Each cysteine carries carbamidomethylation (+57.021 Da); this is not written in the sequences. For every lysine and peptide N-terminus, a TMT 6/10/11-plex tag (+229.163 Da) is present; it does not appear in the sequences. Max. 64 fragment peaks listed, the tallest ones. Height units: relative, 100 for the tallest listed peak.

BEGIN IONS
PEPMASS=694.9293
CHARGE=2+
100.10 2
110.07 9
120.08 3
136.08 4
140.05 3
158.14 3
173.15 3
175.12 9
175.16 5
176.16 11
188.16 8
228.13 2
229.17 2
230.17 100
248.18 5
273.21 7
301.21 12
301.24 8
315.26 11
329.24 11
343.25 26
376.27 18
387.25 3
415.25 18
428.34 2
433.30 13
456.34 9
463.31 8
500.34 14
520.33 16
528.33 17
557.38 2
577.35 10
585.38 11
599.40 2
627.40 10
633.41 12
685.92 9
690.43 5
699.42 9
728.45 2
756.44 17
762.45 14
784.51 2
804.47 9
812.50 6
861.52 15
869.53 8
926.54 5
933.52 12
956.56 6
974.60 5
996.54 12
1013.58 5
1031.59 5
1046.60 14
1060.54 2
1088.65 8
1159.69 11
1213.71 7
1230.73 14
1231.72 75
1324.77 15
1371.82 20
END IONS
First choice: ANIVELSGK, 99%
Mods: only the fixed ones
Precursor error: -0.0 ppm
Bond coverage: 8 of 8
Protein match: Myosin motor domain-containing protein (NEMVEDRAFT_v1g60683, A7RUF8)
Location: 367-375
Taxon: Nematostella vectensis
Neutral mass: 1387.844 Da
Fragment annotation:
y1 +K: 376.27
y2 +G: 433.30
y3 +S: 520.33
y4 +L: 633.41
y5 +E: 762.45
y6 +V: 861.52
y7 +I: 974.60
y8 +N: 1088.65
b1 +A: 301.21
b2 +N: 415.25
b3 +I: 528.33
b4 +V: 627.40
b5 +E: 756.44
b6 +L: 869.53
b7 +S: 956.56
b8 +G: 1013.58
b8-NH3: 996.54
a1: 273.21
a2: 387.25
a3: 500.34
a4: 599.40
a5: 728.45
precursor-H2O^2: 685.92
tag ion: 230.17

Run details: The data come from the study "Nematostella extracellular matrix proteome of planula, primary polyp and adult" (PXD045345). Sample species: Nematostella vectensis. The sample: material: decellularized mesoglea (extracellular matrix). The peptides come from proteins digested with trypsin. Measured on Q Exactive.